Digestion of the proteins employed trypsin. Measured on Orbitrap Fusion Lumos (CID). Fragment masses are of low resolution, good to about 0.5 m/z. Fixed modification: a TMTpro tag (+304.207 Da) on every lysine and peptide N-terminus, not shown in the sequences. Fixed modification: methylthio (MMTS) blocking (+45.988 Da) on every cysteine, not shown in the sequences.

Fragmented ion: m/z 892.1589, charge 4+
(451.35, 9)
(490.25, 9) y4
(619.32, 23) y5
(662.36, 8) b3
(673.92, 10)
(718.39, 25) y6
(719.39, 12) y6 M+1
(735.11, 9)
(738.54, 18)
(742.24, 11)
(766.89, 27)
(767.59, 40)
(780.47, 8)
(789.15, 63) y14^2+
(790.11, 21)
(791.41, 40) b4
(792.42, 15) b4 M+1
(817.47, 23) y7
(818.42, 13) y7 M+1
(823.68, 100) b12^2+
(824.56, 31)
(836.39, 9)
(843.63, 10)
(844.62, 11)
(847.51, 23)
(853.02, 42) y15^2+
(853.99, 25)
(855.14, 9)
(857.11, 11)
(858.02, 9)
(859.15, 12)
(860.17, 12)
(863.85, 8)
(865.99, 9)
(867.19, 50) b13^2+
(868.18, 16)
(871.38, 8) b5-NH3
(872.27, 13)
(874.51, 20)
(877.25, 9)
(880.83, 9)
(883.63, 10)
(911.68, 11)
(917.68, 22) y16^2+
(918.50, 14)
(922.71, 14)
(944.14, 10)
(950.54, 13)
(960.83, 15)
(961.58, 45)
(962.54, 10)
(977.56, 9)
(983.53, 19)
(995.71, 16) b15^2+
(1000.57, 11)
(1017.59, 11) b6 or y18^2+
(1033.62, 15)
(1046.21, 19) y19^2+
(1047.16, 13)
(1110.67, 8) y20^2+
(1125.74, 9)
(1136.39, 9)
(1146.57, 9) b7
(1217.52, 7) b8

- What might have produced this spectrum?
  EEVEPEEAEEGISEQPCPADTEVVEDSLR
Match probability: 99%
Competing matches: none

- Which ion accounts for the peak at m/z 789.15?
  That's y14^2+ at m/z 789.15, in other words the last 14 residues (PCPADTEVVEDSLR), charge 2+.